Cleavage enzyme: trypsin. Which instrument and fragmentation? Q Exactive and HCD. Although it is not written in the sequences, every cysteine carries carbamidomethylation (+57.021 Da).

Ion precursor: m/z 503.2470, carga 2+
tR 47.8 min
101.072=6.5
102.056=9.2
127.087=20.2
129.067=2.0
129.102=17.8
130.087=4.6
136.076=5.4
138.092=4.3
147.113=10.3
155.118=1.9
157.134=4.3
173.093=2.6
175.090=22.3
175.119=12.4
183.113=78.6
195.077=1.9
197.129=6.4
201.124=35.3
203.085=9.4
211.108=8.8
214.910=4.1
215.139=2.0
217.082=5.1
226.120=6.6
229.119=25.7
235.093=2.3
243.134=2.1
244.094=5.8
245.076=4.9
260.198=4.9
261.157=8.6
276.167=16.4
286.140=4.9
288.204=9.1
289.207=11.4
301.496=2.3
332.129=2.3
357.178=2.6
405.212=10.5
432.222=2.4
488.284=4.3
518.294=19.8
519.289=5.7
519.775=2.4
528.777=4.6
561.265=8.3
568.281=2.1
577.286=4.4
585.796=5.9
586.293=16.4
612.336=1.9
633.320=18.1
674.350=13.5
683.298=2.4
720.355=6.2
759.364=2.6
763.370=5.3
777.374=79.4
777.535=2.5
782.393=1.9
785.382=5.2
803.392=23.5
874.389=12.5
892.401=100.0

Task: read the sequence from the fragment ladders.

Precursor at m/z 503.2470 and 2+, hence neutral mass 1004.479 Da.

y series, C-terminal end first, starting from the mass of water plus a proton (19.018):
y1 175.119: +156.101 = R
y2 276.167: +101.048 = T
y3 405.212: +129.045 = E
y4 518.294: +113.082 = L/I
y5 633.320: +115.026 = D
y6 720.355: +87.035 = S
y7 777.374: +57.019 = G
y8 892.401: +115.027 = D
From: last y ion; to: whole peptide (MH+); difference: 113.09 = L/I

b ions in order from the N-terminus, measured from a proton (1.007):
b2 229.119: +228.112 = a gap consistent with D + L/I, or E + V, or M + P
b3 286.140: +57.021 = G

Matched peptide: IDGSDLETR. Calculated mass: 1004.477 Da. The masses do not tell L from I, so that choice is not read from the ladders.

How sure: 99%
Ions assigned: y1 at 175.12, y2 at 276.17, y3 at 405.21, y4 at 518.29, y5 at 633.32, y6 at 720.36, y7 at 777.37, y8 at 892.40, b2 at 229.12, b3 at 286.14, y7-H2O at 759.36, y8-H2O at 874.39, b2-H2O at 211.11, a2 at 201.12, int LE-CO at 215.14, int LE at 243.13, E immonium at 102.06